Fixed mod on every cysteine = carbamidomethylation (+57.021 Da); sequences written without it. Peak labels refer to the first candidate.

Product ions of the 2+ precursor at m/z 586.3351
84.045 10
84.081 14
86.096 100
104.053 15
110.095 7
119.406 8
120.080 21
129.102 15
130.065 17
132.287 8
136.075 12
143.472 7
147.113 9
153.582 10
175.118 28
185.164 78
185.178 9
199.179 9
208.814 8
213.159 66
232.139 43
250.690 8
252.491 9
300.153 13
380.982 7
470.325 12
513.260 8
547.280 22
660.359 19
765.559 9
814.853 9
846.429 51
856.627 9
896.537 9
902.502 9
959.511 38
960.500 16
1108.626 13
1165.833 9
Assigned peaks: 175.118 is y1, 232.139 is y2, 547.280 is y5, 660.359 is y6, 846.429 is y8, 959.511 is y9, 213.159 is b2, 185.164 is a2, 300.153 is internal-LGE, 84.045 is imm. E-H2O, 86.096 is imm. L/I
Peptide: VLLGELSLDGR (firm)
Formula: C51H90N14O17
Share of listed intensity explained: 61%
Residues whose order the peaks leave open: V1-L2, G4-E5, S7-D9

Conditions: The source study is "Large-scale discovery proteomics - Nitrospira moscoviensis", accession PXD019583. Derived from Nitrospira moscoviensis. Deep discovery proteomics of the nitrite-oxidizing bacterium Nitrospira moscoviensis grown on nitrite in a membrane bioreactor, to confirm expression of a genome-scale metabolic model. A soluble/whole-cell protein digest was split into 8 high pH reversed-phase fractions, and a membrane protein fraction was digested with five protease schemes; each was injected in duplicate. The sample: run type: fraction series; strain: M-1; genome: NZ_CP011801.1; material: cells; medium: NOB mineral salts medium with nitrite; setting: membrane bioreactor, steady state; extract: soluble protein fraction, high pH reversed-phase fractionated; fraction: high pH fraction 5. The sample was digested using trypsin. Run on Q Exactive.